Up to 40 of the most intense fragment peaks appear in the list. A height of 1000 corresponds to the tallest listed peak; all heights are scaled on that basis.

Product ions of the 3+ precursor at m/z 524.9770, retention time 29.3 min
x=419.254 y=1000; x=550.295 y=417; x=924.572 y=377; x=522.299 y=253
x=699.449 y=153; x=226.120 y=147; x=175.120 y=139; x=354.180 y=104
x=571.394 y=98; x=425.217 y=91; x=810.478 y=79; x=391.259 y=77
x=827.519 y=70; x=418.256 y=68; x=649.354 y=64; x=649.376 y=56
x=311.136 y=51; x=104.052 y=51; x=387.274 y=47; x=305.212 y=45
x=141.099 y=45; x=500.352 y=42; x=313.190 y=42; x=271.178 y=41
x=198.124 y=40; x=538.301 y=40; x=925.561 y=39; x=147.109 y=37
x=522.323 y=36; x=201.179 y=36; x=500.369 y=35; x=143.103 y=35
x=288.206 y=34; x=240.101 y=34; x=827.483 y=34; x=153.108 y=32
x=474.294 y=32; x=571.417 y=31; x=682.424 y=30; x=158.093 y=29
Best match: (+304.21)-NMVPQQALVIR
Estimated confidence: high, 99%
Competing matches: none
Modifications: an iTRAQ 8-plex tag on the N-terminus | Elemental formula: C62[13C]7H121N20[15N]O18S | Calculated mass: 1571.9124 Da | Precursor error: -2.1 ppm | Neutral mass: 1571.909 Da | Residues the ladder does not order: none
Fragment assignments: y1+ 175.120, y2+ 288.206, y3+ 387.274, y4+ 500.352, y5+ 571.394, y6+ 699.449, y7+ 827.519, y8+ 924.572, b1+ 419.254, b2+ 550.295, b3+ 649.354, y1-NH3+ 158.093, y2-NH3+ 271.178, y6-NH3+ 682.424, y7-NH3+ 810.478, a1+ 391.259, a2+ 522.299, internal-PQ-CO 198.124, internal-PQ 226.120, internal-QAL 313.190, internal-PQQ 354.180, internal-PQQA 425.217, internal-PQQAL 538.301, imm. M 104.052, cleaved tag 305.212

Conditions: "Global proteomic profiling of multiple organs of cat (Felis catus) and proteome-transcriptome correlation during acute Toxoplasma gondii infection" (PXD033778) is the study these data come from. The sample derives from Felis catus. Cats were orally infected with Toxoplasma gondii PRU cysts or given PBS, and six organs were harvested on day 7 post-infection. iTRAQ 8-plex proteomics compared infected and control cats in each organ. Sample details: time: 7 days post-infection. Enzyme: trypsin. Spectra were acquired on TripleTOF 5600.